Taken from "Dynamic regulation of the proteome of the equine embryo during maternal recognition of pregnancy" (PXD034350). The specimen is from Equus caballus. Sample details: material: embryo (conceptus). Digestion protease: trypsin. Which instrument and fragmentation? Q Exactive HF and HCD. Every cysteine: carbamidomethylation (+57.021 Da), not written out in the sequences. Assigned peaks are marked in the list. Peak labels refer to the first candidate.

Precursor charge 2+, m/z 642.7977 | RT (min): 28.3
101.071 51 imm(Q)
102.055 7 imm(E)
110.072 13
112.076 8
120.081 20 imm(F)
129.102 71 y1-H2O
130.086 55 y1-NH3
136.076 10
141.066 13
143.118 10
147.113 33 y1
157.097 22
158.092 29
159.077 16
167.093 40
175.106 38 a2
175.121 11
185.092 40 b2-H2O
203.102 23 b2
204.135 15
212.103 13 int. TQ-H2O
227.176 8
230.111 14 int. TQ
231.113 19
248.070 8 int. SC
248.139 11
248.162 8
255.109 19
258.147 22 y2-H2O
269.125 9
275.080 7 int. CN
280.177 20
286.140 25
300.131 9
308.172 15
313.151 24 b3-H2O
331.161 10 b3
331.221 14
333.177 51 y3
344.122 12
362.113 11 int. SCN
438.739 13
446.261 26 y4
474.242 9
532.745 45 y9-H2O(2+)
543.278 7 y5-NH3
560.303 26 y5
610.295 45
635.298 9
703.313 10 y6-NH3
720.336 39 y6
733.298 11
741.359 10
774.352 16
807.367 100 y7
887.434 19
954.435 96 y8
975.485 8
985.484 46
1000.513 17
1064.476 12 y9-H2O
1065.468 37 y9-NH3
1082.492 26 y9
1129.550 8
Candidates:
1. TTQFSCNLGEK - near certain, 99%
Modified residues: only the fixed ones
Molecular formula: C53H85N15O20S
Theoretical neutral mass: 1283.5816 Da
Cleavages seen: 8 of 10
Protein's organism: Equus caballus
Residues whose order the peaks leave open: G9-E10